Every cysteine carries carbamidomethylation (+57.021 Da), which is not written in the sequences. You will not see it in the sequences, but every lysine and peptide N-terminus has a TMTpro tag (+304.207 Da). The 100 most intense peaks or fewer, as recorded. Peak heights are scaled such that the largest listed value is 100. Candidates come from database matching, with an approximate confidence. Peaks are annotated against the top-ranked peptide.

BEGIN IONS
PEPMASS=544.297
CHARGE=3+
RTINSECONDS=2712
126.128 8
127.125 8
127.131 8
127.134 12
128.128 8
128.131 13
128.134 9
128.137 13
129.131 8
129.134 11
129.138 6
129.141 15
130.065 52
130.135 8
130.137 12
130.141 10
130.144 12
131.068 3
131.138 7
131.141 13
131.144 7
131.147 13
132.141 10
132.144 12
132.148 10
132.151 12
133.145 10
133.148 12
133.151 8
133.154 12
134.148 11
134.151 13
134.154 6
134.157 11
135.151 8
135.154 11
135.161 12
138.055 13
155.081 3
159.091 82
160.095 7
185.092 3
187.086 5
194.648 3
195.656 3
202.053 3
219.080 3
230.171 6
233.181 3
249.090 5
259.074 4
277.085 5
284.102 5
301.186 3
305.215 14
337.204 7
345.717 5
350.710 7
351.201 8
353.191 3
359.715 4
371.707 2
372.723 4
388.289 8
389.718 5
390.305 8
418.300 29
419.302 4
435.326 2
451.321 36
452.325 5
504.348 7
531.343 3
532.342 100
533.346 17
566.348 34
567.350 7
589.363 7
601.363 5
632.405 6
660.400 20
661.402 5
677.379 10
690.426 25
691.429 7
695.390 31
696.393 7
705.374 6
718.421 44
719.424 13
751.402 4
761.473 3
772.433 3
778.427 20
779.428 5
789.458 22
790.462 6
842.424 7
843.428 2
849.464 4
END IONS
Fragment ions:
  451.321 y1 +K
  566.348 y2 +D
  695.390 y3 +E
  842.424 y4 +M[Oxidation]
  418.300 b1 +I
  532.342 b2 +N
  718.421 b3 +W
  789.458 b4 +A
  677.379 y3-H2O
  778.427 y4-CH4SO
  849.464 y5-CH4SO
  772.433 b4-NH3
  390.305 a1
  504.348 a2
  690.426 a3
  219.080 int. AM[Oxidation]
  249.090 int. M[Oxidation]E-CO
  259.074 int. M[Oxidation]E-H2O
  277.085 int. M[Oxidation]E
  159.091 imm. W
  305.215 intact tag
  126.128 tag reporter
  127.125 tag reporter
  127.131 tag reporter
  127.134 tag reporter
  128.128 tag reporter
  128.131 tag reporter
  128.134 tag reporter
  128.137 tag reporter
  129.131 tag reporter
  129.134 tag reporter
  129.138 tag reporter
  129.141 tag reporter
  130.135 tag reporter
  130.137 tag reporter
  130.141 tag reporter
  130.144 tag reporter
  131.138 tag reporter
  131.141 tag reporter
  131.144 tag reporter
  131.147 tag reporter
  132.141 tag reporter
  132.144 tag reporter
  132.148 tag reporter
  132.151 tag reporter
  133.145 tag reporter
  133.148 tag reporter
  133.151 tag reporter
  133.154 tag reporter
  134.148 tag reporter
  134.151 tag reporter
  134.154 tag reporter
  134.157 tag reporter
  135.151 tag reporter
  135.154 tag reporter
  135.161 tag reporter
  160.095 imm. W 13C
  419.302 b1 13C
  452.325 y1 13C
  533.346 b2 13C
  567.350 y2 13C
  691.429 a3 13C
  696.393 y3 13C
  719.424 b3 13C
  779.428 y4-CH4SO 13C
  790.462 b4 13C
  843.428 y4 13C
Sequence: INWAM[Oxidation]EDK
ID confidence: 99%
Chemical formula: C60[13C]14H117N13[15N]4O21S | Monoisotopic mass: 1629.8682 Da | Matched intensity: 81% | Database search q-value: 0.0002 | From protein: Thioredoxin-like protein 4A (TXNL4A, P83876) | Residues: 102-109 | Species: Homo sapiens | Observed mass: 1629.869 Da

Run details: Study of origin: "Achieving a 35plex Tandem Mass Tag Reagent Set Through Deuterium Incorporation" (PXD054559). The sample derives from Homo sapiens. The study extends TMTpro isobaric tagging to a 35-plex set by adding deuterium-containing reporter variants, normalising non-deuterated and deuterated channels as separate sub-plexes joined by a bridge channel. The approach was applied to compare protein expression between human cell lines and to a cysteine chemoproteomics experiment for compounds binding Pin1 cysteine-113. Digestion: trypsin. How were the ions fragmented? By HCD.